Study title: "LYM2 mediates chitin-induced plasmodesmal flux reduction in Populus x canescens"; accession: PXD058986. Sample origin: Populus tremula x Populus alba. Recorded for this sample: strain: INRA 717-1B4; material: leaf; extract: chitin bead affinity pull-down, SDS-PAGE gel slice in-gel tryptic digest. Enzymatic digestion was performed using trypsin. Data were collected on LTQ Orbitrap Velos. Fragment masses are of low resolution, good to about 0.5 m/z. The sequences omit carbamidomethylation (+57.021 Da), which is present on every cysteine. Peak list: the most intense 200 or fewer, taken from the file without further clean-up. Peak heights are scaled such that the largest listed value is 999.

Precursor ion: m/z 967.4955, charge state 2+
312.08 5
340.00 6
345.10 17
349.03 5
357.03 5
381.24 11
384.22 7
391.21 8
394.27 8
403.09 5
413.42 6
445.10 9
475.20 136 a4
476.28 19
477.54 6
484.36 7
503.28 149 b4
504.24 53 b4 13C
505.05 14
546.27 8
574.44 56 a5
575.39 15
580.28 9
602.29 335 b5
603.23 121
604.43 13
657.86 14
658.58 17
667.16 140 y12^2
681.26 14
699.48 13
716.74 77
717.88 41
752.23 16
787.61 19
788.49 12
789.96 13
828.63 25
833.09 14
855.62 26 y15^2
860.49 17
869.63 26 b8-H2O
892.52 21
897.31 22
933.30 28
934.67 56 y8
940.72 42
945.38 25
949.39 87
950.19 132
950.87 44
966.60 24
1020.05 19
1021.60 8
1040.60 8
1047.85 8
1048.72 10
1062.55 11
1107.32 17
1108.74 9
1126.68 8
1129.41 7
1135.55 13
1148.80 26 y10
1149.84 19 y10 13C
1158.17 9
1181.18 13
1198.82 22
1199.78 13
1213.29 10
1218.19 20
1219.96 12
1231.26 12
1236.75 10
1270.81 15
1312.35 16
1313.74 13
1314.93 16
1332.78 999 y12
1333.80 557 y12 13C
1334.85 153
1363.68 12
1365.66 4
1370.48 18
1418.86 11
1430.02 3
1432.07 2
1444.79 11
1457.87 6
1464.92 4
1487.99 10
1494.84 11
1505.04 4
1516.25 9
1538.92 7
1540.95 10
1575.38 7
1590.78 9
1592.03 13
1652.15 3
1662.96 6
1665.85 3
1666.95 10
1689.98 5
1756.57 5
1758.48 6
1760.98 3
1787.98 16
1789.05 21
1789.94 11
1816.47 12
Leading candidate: (-17.03)-QLDYVPSTIM(+15.99)ALEEVVK
Confidence in the match: confident, 99%
Theoretical neutral mass: 1932.9754 Da | Share of listed intensity explained: 60% | Cleavages seen: 5 of 16 | Order not shown by the fragments: Q1-L2, D3-Y4, P6-S7, T8-I9, M10-K17